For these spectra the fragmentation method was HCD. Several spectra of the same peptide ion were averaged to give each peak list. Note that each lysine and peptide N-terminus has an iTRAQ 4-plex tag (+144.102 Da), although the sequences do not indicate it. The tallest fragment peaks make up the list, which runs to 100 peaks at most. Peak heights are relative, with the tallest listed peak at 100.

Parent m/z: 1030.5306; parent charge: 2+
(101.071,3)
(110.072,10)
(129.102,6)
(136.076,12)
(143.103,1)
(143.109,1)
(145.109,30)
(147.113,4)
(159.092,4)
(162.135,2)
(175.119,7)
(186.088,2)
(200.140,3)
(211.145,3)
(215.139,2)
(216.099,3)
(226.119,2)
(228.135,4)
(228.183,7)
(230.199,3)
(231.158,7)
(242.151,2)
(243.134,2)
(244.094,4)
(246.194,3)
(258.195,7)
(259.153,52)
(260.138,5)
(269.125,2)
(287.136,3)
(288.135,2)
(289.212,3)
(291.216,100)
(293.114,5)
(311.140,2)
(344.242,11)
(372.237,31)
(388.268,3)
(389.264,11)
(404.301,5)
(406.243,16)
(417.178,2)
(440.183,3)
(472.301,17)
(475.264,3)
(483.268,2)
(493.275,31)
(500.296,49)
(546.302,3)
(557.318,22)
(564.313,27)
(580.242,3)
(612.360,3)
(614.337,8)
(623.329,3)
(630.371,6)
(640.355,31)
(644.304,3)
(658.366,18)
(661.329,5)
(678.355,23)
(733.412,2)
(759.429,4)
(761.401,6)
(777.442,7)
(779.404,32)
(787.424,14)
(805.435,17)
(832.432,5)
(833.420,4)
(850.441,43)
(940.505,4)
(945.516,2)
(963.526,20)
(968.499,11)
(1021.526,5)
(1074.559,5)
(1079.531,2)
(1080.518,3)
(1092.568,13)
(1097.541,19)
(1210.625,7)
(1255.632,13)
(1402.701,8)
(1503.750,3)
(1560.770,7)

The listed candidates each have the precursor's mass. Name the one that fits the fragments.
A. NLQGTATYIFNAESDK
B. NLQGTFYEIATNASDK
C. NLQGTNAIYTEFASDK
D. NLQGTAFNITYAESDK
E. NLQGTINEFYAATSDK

B fits best.

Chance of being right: 99%
Peak assignments: 291.216: y(1), 406.243: y(2), 493.275: y(3), 564.313: y(4), 678.355: y(5), 779.404: y(6), 850.441: y(7), 963.526: y(8), 1092.568: y(9), 1255.632: y(10), 1402.701: y(11), 1503.750: y(12), 1560.770: y(13), 259.153: b(1), 372.237: b(2), 500.296: b(3), 557.318: b(4), 658.366: b(5), 805.435: b(6), 968.499: b(7), 1097.541: b(8), 1210.625: b(9), 475.264: y(3)-H2O, 546.302: y(4)-H2O, 661.329: y(5)-NH3, 761.401: y(6)-H2O, 832.432: y(7)-H2O, 833.420: y(7)-NH3, 945.516: y(8)-H2O, 1074.559: y(9)-H2O, 483.268: b(3)-NH3, 640.355: b(5)-H2O, 787.424: b(6)-H2O, 1079.531: b(8)-H2O, 1080.518: b(8)-NH3, 231.158: a(1), 344.242: a(2), 472.301: a(3), 630.371: a(5), 777.442: a(6), 940.505: a(7), 1021.526: precursor-H2O^2+, 186.088: internal QG, 215.139: internal EI-CO, 216.099: internal TN, 242.151: internal LQ, 243.134: internal EI, 269.125: internal QGT-H2O, 287.136: internal QGT, 293.114: internal YE, 311.140: internal FY, 440.183: internal FYE, 101.071: imm(Q), 136.076: imm(Y), 145.109: intact tag